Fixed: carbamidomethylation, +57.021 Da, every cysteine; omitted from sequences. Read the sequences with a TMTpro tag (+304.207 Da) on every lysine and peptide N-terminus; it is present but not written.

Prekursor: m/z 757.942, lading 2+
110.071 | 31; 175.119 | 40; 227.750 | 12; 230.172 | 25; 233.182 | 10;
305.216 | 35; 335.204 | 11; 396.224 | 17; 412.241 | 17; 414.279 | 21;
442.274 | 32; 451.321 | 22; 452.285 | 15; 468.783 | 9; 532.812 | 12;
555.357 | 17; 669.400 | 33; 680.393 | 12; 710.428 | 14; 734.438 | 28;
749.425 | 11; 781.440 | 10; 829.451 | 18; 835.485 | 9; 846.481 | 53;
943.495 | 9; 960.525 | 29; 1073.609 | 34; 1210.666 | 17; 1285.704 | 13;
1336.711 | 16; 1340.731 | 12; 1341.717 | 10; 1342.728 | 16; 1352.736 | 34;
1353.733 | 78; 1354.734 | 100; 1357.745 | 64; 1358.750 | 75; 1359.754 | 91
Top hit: HLNPGLQLYR (almost certain, 99%)
Theoretical neutral mass: 1513.8690 Da
Share of listed intensity explained: 38%
Source protein: Arf-GAP with coiled-coil, ANK repeat and PH domain-containing protein 2 (ACAP2, Q15057)
Location: 603-612
Protein's organism: Homo sapiens
Order taken from the database: L8-Y9
Fragment matches:
110.071 | 31 <H immonium>; 175.119 | 40 <y1>; 227.750 | 12 <unknown>; 230.172 | 25 <unknown>; 233.182 | 10 <unknown>;
305.216 | 35 <cleaved tag>; 335.204 | 11 <unknown>; 396.224 | 17 <int PGLQ>; 412.241 | 17 <b5 2+>; 414.279 | 21 <a1>;
442.274 | 32 <b1>; 451.321 | 22 <unknown>; 452.285 | 15 <unknown>; 468.783 | 9 <b6 2+>; 532.812 | 12 <b7 2+>;
555.357 | 17 <b2>; 669.400 | 33 <b3>; 680.393 | 12 <unknown>; 710.428 | 14 <unknown>; 734.438 | 28 <unknown>;
749.425 | 11 <y6>; 781.440 | 10 <unknown>; 829.451 | 18 <y7-NH3>; 835.485 | 9 <unknown>; 846.481 | 53 <y7>;
943.495 | 9 <y8-NH3>; 960.525 | 29 <y8>; 1073.609 | 34 <y9>; 1210.666 | 17 <unknown>; 1285.704 | 13 <unknown>;
1336.711 | 16 <unknown>; 1340.731 | 12 <unknown>; 1341.717 | 10 <unknown>; 1342.728 | 16 <unknown>; 1352.736 | 34 <unknown>;
1353.733 | 78 <unknown>; 1354.734 | 100 <unknown>; 1357.745 | 64 <unknown>; 1358.750 | 75 <unknown>; 1359.754 | 91 <unknown>

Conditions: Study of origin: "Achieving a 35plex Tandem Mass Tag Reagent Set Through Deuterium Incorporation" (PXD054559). Sample: Homo sapiens. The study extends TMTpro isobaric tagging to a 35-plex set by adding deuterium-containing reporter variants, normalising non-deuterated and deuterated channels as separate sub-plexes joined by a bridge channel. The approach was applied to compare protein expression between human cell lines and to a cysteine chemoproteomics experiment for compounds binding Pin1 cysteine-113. Conditions of this sample: material: cells. Cleaved with trypsin. Fragmentation used: HCD.